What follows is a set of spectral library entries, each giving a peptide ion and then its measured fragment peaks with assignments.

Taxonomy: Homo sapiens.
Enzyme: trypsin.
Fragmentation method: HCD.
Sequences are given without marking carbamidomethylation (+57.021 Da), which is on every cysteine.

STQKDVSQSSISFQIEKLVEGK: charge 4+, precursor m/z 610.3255
101.071	48	imm Q
110.071	19	?
116.071	26	?
120.081	31	imm F
129.102	43	y1-H2O
136.075	17	?
143.081	24	?
147.112	17	y1
161.092	33	a2
166.061	11	?
171.076	12	b2-H2O
173.128	21	?
187.144	20	?
189.087	33	b2
195.076	12	?
201.123	15	?
202.082	23	?
204.134	55	y2
213.086	49	?
216.097	14	?
231.096	21	?
235.120	44	?
239.094	18	?
280.165	30	?
299.061	14	?
308.160	10	?
315.166	15	y3-H2O
316.177	20	?
326.170	27	?
333.122	14	?
333.176	20	y3
344.180	38	?
355.069	70	?
432.244	13	y4
472.287	11	?
507.245	10	?
511.263	16	?
520.269	48	?
545.333	12	y5
560.264	14	b5
568.794	29	?
584.283	11	?
595.841	19	y10 2+
612.313	32	?
639.358	69	y11 2+
659.334	25	b6
661.845	33	?
673.424	11	y6
690.395	19	?
695.898	25	y12 2+
728.359	14	b7-H2O
739.413	31	y13 2+
743.376	88	?
746.363	13	b7
782.931	42	y14 2+
788.469	22	?
799.921	11	?
802.466	25	y7
838.448	14	y15-NH3 2+
887.541	12	?
902.471	100	?
915.549	21	y8
1043.609	12	y9
1277.713	12	y11
Certainty: 99%

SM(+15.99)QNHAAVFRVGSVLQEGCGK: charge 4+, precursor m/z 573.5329
101.071	51	imm Q
102.056	15	imm E
110.072	53	imm H
120.081	48	imm F
129.103	64	y1-H2O
130.087	32	y1-NH3
136.040	15	?
136.076	24	?
143.082	33	internal-AA
147.113	47	y1
154.050	64	?
171.077	32	b2-CH4SO
173.129	36	?
186.124	16	y2-H2O
187.144	21	?
201.124	37	?
204.134	48	y2
235.075	28	b2
275.622	16	y5 2+
293.623	25	?
307.622	22	b5 2+
311.141	17	?
329.143	19	?
330.643	19	y6-H2O 2+
343.140	15	b6 2+
421.187	81	y4
520.274	23	?
520.521	15	?
532.223	23	y5-H2O
550.230	95	y5
557.534	21	parent-CH4SO 4+
557.777	16	?
591.314	15	?
605.650	16	y17 3+
657.822	15	b12 2+
661.260	95	y6-NH3
665.381	32	?
669.344	22	?
674.672	16	?
678.287	54	y6
680.351	49	?
680.678	100	?
686.352	20	y19 3+
692.332	40	b13-H2O 2+
693.352	46	?
698.409	22	?
701.340	94	b13 2+
709.868	16	y13-H2O 2+
711.361	15	?
718.872	58	y13 2+
735.363	23	y20 3+
736.025	17	?
736.877	33	?
741.867	42	b14-H2O 2+
742.370	44	b14-H2O 2+ 13C
750.874	100	b14 2+
768.403	32	y14 2+
791.377	25	y7
803.926	67	y15 2+
807.417	28	b15 2+
839.443	55	y16 2+
846.364	16	?
887.499	27	?
945.443	16	?
Certainty: 99%

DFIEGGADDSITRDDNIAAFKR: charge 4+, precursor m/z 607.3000
120.082	23	imm F
129.104	11	?
136.077	8	?
141.067	6	?
147.114	6	?
175.121	17	y1
185.167	9	?
186.089	6	internal-GGA
187.073	5	internal-EG
215.141	22	internal-IT
231.115	10	?
235.110	100	a2
243.136	18	internal-IE
244.095	8	internal-EGG
249.126	31	?
259.110	8	?
263.105	71	b2
269.127	9	?
277.121	41	?
294.184	16	?
296.685	10	y5 2+
297.123	7	?
344.200	5	?
372.195	24	internal-FIE-H2O
376.190	13	b3
390.206	23	internal-FIE
412.151	9	?
419.206	7	?
443.270	8	?
450.286	8	y3
471.264	10	?
521.324	27	y4
532.294	8	?
551.337	7	?
592.362	52	y5
595.276	6	?
603.324	10	y10 2+
622.319	6	y17 3+
641.322	19	y18 3+
645.344	5	y11-NH3 2+
652.300	46	?
653.851	20	y11 2+
678.332	18	?
705.446	5	y6
710.394	14	y12 2+
723.337	86	?
733.379	6	?
745.400	6	y13-NH3 2+
753.911	27	y13 2+
775.383	6	?
790.887	7	?
802.915	6	y14-NH3 2+
811.425	32	y14 2+
819.490	6	y7
822.406	37	?
860.418	6	y15-NH3 2+
868.940	35	y15 2+
904.459	11	y16 2+
932.967	10	y17 2+
935.493	21	?
961.479	41	y18 2+
1017.499	9	?
1026.003	15	y19 2+
1328.548	8	?
Certainty: 99%